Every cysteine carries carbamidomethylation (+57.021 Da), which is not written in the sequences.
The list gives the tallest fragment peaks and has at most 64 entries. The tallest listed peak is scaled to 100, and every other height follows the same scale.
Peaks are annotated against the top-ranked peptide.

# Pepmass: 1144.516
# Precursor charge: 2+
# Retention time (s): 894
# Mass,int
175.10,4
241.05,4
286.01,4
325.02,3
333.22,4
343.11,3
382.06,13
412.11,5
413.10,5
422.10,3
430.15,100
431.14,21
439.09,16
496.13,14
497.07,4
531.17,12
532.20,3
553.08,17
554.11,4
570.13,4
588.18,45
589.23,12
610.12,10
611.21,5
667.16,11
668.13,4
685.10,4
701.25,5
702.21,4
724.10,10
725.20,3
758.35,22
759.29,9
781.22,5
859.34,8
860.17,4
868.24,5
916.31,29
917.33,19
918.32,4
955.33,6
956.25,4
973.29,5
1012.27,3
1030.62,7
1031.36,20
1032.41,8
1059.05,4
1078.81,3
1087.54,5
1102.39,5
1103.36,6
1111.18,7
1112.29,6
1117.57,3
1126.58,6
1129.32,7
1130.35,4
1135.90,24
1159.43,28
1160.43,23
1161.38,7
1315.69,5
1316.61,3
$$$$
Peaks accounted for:
- y1, 175.10
- b5, 286.01
- b6-H2O, 325.02
- y3, 333.22
- b6, 343.11
- b7-H2O, 382.06
- y4-H2O, 412.11
- y4-NH3, 413.10
- y4, 430.15
- y4 13C, 431.14
- b8-H2O, 439.09
- b9-H2O, 496.13
- y5, 531.17
- y5 13C, 532.20
- b10-H2O, 553.08
- y6-H2O, 570.13
- y6, 588.18
- y6 13C, 589.23
- b11-H2O, 610.12
- b11-H2O 13C, 611.21
- b12-H2O, 667.16
- b12, 685.10
- y7, 701.25
- b13-H2O, 724.10
- b13-H2O 13C, 725.20
- y8, 758.35
- y8 13C, 759.29
- b14-H2O, 781.22
- y9, 859.34
- y9 13C, 860.17
- b15-H2O, 868.24
- y10 or y23^2, 916.31
- b16-H2O, 955.33
- b16-H2O 13C, 956.25
- b16, 973.29
- b17-H2O, 1012.27
- y11, 1031.36
- y11 13C, 1032.41
- y28^2, 1059.05
- y29^2, 1087.54
- y12, 1102.39
- b18, 1129.32
- b18 13C, 1130.35
- y13, 1159.43
- y13 13C, 1160.43
- y15, 1315.69
- y15 13C, 1316.61
Best candidate: GGGGGGGGGGGGGGSSGVGADGTGLGTPGTR, 99%
Modifications: none
Formula: C87H142N34O39
Calculated monoisotopic mass: 2287.0173 Da
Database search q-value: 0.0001
From protein: non-specific serine/threonine protein kinase (msn, Q9W002)
Protein positions: 963-993
Protein's organism: Drosophila melanogaster
Precursor neutral mass: 2287.017 Da
Order not fixed by the main ion series: G13-S16, G17-V18, D21-G22, G29-T30

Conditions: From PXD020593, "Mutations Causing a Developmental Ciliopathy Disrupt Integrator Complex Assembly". Species listed for the study: Drosophila melanogaster and Homo sapiens. The sample: strain: S2. The proteins underwent trypsin digestion. The peptides were measured on Orbitrap Fusion. Fragment masses are of low resolution, good to about 0.5 m/z.